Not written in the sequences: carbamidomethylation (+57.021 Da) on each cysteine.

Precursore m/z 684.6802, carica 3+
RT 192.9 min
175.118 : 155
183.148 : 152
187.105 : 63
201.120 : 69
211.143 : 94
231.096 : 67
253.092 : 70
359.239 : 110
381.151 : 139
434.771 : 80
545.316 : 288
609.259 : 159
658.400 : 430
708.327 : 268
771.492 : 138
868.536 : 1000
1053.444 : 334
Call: DHQLDVTEDMPLLWAIR (confidence 99%)
Mods: none; Formula: C91H142N24O28S; Calculated mass: 2051.0146 Da; Explained intensity: 93%; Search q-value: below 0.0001; Measured neutral mass: 2051.019 Da
Peak annotations: 175.118 y1, 183.148 internal PL-28, 211.143 internal PL, 231.096 internal TE, 253.092 b2, 359.239 y3, 381.151 b3, 434.771 y7^2, 545.316 y4, 609.259 b5, 658.400 y5, 708.327 b6, 868.536 y7, 1053.444 b9

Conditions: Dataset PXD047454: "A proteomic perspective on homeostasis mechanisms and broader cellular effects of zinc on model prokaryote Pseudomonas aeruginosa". Sample species: Pseudomonas aeruginosa PAO1. The sample: material: cells; medium: M9 minimal medium; time: 16 h (mid-log phase). The peptides result from digestion with trypsin. MS instrument: Q Exactive.